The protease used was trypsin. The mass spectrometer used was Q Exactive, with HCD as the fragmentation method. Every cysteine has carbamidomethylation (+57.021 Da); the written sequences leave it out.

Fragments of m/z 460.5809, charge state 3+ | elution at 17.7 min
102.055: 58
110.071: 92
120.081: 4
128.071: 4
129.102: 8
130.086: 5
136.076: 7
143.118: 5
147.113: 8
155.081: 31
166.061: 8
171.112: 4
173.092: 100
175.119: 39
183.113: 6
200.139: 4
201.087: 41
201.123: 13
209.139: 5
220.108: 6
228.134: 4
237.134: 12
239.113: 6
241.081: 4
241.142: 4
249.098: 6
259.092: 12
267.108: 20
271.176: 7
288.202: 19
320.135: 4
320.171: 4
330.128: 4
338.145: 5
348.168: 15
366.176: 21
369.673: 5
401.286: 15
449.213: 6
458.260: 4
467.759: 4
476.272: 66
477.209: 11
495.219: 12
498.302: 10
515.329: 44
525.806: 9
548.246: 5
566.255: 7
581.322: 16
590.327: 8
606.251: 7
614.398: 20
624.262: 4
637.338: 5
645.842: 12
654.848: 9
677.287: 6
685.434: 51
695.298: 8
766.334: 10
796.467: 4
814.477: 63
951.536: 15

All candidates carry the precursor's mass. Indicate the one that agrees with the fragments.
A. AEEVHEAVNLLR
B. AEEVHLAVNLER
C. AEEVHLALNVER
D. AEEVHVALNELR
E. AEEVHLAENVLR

The answer is AEEVHEAVNLLR, option A. b and y ions matched: 17 for A, 10 for B, 10 for C, 11 for D and 11 for E.

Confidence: 0.99
Peak identities:
173.09,a2
110.07,imm H
476.27,y8(2+)
814.48,y7
102.06,imm E
685.43,y6
515.33,y4
201.09,b2
175.12,y1
366.18,int. EVH
267.11,int. HE
614.40,y5
288.20,y2
581.32,y10-H2O(2+)
951.54,y8
348.17,int. EVH-H2O
401.29,y3
645.84,y11-H2O(2+)
495.22,int. EEVH
259.09,int. EE
237.13,int. VH
766.33,b7
498.30,y4-NH3
654.85,y11(2+)
525.81,y9(2+)
695.30,b6
590.33,y10(2+)
566.26,b5
271.18,y2-NH3
239.11,int. HE-CO
677.29,b6-H2O
249.10,int. HE-H2O
548.25,b5-H2O
338.15,int. HEA
209.14,int. VH-CO
143.12,int. AV-CO
796.47,y7-H2O
171.11,int. AV
320.14,int. HEA-H2O
228.13,int. NL
200.14,int. NL-CO
467.76,y8-NH3(2+)
330.13,b3
241.08,int. EE-H2O